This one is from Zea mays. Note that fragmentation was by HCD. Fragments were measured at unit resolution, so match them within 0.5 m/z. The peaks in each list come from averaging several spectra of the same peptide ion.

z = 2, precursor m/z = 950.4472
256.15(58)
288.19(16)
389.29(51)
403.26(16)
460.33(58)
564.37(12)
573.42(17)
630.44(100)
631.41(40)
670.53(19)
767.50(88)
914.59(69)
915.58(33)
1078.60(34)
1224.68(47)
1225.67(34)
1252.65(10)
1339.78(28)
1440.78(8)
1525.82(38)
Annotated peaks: 389.29 y4, 460.33 y5 +A, 573.42 y6 +L, 630.44 y7 +G, 767.50 y8 +H, 914.59 y9 +F, 1224.68 y11 +FY, 1339.78 y12 +D, 670.53 y12^2+, 1525.82 y14 +AN[Deamidated], 1440.78 b13, 256.15 b3-18, 1252.65 b11-18, 631.41 y7 M+1, 915.58 y9 M+1, 1225.67 y11 M+1
Top hit: SSVTAN[Deamidated]DFYFHGLAGQGK
P(correct): 99%
Share of listed intensity explained: 90%
Order not fixed by the main ion series: S1-T4, A5-N6, F8-Y9, G15-K18